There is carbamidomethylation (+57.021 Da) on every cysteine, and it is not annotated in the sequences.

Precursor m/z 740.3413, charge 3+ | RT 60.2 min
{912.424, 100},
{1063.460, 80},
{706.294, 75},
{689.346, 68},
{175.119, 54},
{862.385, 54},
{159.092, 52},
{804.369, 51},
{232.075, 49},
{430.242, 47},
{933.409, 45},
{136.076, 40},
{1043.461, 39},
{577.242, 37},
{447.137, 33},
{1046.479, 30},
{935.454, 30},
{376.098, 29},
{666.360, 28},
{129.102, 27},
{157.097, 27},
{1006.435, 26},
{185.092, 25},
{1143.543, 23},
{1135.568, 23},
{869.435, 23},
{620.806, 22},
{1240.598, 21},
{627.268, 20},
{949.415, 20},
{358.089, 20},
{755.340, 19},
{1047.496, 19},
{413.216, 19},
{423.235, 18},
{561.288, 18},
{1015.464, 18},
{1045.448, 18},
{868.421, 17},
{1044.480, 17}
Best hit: TAIHTAAMDMLGGSGVENQCR (high, 99%)
Mods: only the fixed ones
Precursor mass error: +4.1 ppm
Bonds covered: 10 of 20
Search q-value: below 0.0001
Observed mass: 2218.002 Da
Residues whose order the peaks leave open: T1-H4, T5-A7, M8-D9, G15-V16, E17-C20
Identified fragments: 912.42: b9, 1063.46: y10, 706.29: y5, 175.12: y1, 862.39: y7, 1043.46: b10, 666.36: b7, 129.10: internal-GV-CO, 157.10: internal-GV, 1006.44: y9, 949.42: y8, 423.24: b4, 1015.46: a10, 1045.45: y10-H2O

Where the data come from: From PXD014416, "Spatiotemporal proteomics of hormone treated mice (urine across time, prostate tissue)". Source species: Mus musculus. Conditions of this sample: material: prostate; treatment: untreated; time: 8 weeks. Digestion protease: trypsin. Spectra were recorded on Q Exactive using HCD fragmentation.